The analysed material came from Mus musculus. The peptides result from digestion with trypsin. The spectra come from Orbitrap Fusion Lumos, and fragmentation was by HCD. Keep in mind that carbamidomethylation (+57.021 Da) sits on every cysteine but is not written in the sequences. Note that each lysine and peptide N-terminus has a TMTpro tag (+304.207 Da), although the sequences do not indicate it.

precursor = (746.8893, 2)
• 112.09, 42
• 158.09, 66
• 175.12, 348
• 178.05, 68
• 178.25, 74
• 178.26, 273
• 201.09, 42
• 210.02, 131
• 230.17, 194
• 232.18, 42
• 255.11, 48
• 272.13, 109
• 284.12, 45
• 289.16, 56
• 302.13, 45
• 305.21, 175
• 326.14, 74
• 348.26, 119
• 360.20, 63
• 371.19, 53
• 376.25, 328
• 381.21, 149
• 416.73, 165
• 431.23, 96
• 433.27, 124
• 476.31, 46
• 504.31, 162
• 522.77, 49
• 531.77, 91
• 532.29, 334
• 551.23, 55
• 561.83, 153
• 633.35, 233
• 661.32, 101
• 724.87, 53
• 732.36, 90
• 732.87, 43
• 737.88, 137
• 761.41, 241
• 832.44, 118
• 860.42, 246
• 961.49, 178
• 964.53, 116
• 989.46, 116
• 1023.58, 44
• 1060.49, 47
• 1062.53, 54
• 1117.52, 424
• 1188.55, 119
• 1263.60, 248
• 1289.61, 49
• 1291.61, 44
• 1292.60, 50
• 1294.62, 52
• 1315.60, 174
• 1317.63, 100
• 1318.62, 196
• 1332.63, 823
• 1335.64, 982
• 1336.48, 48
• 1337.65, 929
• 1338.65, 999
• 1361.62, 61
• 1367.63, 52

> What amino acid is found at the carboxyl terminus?
Arginine, written R.

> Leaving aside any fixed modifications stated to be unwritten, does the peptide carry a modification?
None to report.

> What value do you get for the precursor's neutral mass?
M = (m/z − 1.00728) × 2 = 1491.764 Da.

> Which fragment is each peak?
112.09	imm. R-NH3
158.09	y(1)-NH3
175.12	y(1)
272.13	y(2)-NH3
284.12	int(AET-H2O)
289.16	y(2)
302.13	int(AET)
305.21	tag ion
348.26	a(1)
360.20	y(3)
376.25	b(1)
431.23	y(4)
433.27	b(2)
476.31	a(3)
504.31	b(3)
532.29	y(5)
633.35	b(4)
661.32	y(6)
732.36	y(7)
737.88	parent-H2O++
761.41	b(5)
832.44	b(6)
860.42	y(8)
961.49	b(7)
989.46	y(9)
1060.49	y(10)
1062.53	b(8)
1117.52	y(11)

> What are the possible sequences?
- AGAEQAETAANR (high)

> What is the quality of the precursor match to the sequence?
That is an error of +2.6 ppm, since the calculated m/z is 746.8874.

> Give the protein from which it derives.
Alpha-actinin-2 (Actn2, Q9JI91), residues 257 to 268; number of other genes with the same peptide: 1.

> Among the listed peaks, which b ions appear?
b1, b2, b3, b4, b5, b6, b7 and b8.

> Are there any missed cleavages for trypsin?
No, none.